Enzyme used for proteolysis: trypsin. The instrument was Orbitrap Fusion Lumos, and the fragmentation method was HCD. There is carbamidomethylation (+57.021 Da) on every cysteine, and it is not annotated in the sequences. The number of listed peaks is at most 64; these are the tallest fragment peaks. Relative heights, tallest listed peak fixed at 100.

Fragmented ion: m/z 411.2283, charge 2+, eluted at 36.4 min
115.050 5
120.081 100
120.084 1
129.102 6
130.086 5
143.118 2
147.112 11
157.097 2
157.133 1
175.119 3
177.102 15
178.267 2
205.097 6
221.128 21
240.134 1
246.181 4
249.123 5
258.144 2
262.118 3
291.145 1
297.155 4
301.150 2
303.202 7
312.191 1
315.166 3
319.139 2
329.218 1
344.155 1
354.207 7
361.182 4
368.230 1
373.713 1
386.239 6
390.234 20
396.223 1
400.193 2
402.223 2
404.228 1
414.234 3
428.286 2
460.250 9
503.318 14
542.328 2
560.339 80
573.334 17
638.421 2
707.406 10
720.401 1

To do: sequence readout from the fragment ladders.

Precursor: m/z 411.2283; charge: 2+; neutral mass: 820.442 Da.

y ions: C-terminus first, starting mass water plus a proton (19.018):
y1 147.112: +128.094 = K
y2 246.181: +99.069 = V
y3 303.202: +57.021 = G
y4 390.234: +87.032 = S
y5 503.318: +113.084 = L/I
y6 560.339: +57.021 = G
y7 707.406: +147.067 = F
Subtracting the last y ion from MH+: 114.04 = maybe N, or G + G

b ladder, read from the N-terminal end, beginning with a proton (1.007):
b? 115.050: +114.043 = maybe N, or G + G
b? 262.118: +147.068 = F
b? 319.139: +57.021 = G

From these steps alone: {114.043}FGLSGVK. Read L as L or I.

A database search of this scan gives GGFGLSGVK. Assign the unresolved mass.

The gap of 114.043 is GG, calculated 114.043.
Calculated mass 820.444 Da; observed 820.442 Da.

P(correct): 0.99
Ion assignments: 147.112 -> y1, 246.181 -> y2, 303.202 -> y3, 390.234 -> y4, 503.318 -> y5, 560.339 -> y6, 707.406 -> y7, 354.207 -> y7 2+, 115.050 -> b2, 262.118 -> b3, 319.139 -> b4, 129.102 -> y1-H2O, 130.086 -> y1-NH3, 542.328 -> y6-H2O, 373.713 -> y8-H2O 2+, 291.145 -> a4, 402.223 -> prec-H2O 2+, 157.097 -> int. GV, 177.102 -> int. GF-CO, 205.097 -> int. GF, 240.134 -> int. GLS-H2O, 258.144 -> int. GLS, 315.166 -> int. GLSG, 120.081 -> immonium F